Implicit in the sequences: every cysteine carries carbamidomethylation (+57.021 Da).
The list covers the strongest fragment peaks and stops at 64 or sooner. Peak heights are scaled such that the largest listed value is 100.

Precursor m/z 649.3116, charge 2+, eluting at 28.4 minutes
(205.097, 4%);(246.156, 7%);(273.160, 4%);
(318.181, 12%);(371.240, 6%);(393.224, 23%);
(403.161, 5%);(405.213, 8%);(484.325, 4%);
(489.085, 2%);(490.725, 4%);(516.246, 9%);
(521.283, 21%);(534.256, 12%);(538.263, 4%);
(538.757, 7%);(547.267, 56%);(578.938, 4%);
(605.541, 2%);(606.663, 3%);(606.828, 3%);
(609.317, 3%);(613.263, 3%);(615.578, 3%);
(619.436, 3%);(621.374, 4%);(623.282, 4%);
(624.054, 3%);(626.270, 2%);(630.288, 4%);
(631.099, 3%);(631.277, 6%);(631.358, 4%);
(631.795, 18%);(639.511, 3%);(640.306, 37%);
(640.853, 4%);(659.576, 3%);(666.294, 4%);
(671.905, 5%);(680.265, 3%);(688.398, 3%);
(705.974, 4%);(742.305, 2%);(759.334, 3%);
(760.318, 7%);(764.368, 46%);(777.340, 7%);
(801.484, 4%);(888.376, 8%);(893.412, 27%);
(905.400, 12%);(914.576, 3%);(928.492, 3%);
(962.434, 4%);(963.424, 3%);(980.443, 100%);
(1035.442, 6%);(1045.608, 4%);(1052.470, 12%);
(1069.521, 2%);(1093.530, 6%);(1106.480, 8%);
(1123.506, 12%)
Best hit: GFLSENEQFAR - very strong
Mods: none; Chemical formula: C57H84N16O19; Intensity explained: 79%; Bond coverage: 8 of 10; Taxon: Staphylococcus aureus
Ions assigned: 246.156 (y2 +AR), 393.224 (y3 +F), 521.283 (y4 +Q), 764.368 (y6 +NE), 893.412 (y7 +E), 980.443 (y8 +S), 490.725 (y8 2+), 1093.530 (y9 +L), 547.267 (y9 2+), 205.097 (b2 +GF), 318.181 (b3 +L), 405.213 (b4 +S), 534.256 (b5 +E), 777.340 (b7 +NE), 905.400 (b8 +Q), 1052.470 (b9 +F), 1123.506 (b10 +A), 962.434 (y8-H2O), 963.424 (y8-NH3), 538.263 (y9-H2O 2+), 538.757 (y9-NH3 2+), 516.246 (b5-H2O), 630.288 (b6-H2O), 631.277 (b6-NH3), 759.334 (b7-H2O), 760.318 (b7-NH3), 888.376 (b8-NH3), 1035.442 (b9-NH3), 1106.480 (b10-NH3), 640.306 (precursor-H2O 2+)

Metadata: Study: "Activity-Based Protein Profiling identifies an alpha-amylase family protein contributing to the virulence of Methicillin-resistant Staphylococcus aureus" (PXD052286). The sample was obtained from Staphylococcus aureus. The sample: strain: USA300 JE2; material: cells; medium: tryptic soy agar with 100 mM MgCl2; time: 24 h growth; extract: streptavidin enrichment of probe-labelled proteins. The peptides result from digestion with trypsin. Spectra from LTQ Orbitrap, fragmentation method CID.